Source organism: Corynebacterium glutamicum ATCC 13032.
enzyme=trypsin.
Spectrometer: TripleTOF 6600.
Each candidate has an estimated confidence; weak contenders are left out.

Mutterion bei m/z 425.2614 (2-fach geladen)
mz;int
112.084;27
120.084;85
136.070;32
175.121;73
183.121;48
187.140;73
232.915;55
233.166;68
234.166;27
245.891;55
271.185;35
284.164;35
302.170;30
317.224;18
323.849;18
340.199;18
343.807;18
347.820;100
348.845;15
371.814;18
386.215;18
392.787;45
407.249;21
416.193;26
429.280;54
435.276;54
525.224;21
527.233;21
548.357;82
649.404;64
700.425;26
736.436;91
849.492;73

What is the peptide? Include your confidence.
LSTLFLR [0.99]

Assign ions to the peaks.
y1 175.12, b3-H2O 284.16, b3 302.17, y3 435.28, y4 548.36, y5 649.40, y6 736.44

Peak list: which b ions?
b3.